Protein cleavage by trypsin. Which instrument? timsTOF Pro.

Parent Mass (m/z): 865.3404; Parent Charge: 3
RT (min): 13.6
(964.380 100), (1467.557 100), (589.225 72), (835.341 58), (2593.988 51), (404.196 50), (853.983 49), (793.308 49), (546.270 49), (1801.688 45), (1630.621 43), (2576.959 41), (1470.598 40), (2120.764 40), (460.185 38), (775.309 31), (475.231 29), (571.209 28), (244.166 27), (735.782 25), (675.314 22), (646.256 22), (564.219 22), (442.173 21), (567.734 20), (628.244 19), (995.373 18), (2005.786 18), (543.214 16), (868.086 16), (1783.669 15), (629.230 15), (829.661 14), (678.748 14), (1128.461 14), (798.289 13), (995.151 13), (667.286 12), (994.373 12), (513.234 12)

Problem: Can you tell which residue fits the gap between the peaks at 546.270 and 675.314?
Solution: The distance between the peaks is 129.044, which fits the residue mass of glutamate (E), 129.043.

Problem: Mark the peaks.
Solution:
y2	244.166
y3	404.196
b4-H2O	442.173
b4	460.185
y4	475.231
y5	546.270
b5	589.225
b6-H2O	628.244
b6	646.256
y6	675.314
b7-H2O	775.309
b7	793.308
y7	835.341
b9	964.380
b13	1467.557
y12	1470.598
b14	1630.621
y15-H2O	1783.669
y15	1801.688
y17	2005.786
precursor	2593.988

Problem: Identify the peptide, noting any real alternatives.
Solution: QMEAEGFGNC(cam)TNQYEC(cam)EAAC(cam)PK
Assignment confidence: 0.99

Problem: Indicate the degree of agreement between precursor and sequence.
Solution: +0.6 ppm, based on a calculated m/z of 865.3399.

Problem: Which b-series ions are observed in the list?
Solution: b4, b5, b6, b7, b9, b13 and b14.

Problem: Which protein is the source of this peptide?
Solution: 4Fe-4S ferredoxin iron-sulfur binding domain protein (Amuc_0984, B2UQS8), residues 209 to 230.

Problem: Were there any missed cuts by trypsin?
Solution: None present.